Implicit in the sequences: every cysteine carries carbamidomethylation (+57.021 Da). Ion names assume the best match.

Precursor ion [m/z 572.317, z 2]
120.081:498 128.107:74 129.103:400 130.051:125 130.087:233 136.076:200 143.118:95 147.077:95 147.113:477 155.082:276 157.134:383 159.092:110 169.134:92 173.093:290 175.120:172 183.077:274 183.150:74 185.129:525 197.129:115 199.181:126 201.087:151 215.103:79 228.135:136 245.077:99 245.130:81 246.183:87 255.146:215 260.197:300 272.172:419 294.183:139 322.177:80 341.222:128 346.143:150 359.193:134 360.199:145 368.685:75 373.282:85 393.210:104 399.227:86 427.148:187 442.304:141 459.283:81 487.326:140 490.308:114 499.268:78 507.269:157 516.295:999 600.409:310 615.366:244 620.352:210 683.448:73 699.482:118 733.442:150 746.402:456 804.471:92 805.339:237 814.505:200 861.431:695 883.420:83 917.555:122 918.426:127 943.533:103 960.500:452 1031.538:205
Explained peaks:
y1 147.113
y2 260.197
y3 373.282
y4 487.326
y5 600.409
y6 699.482
y7 814.505
b2 201.087
y1-H2O 129.103
y1-NH3 130.087
b2-H2O 183.077
b4-H2O 427.148
a2 173.093
int(LNL) 341.222
Possible identities:
* EAEDVLNLLK - 99%
Mods: none
Explained intensity: 25%
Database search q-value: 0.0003
Neutral mass: 1142.619 Da
Stretches of unproven order: E1-A2

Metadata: Derived from Bombyx mori. Developmental time course of the silkworm Bombyx mori covering egg, larval, pupal and adult stages, profiled by paired proteomics and 3' RNA-seq from the same whole-animal samples. Five pooled replicates per timepoint were measured by label-free single-shot proteomics to characterise stage-specific protein dynamics and compare them with transcripts and with Drosophila melanogaster. Conditions of this sample: material: whole animal; time: pupa, day 3 post-pupation; stage: pupa. Digestion was done with trypsin. Note that the data were acquired on Orbitrap Exploris 480 with HCD fragmentation.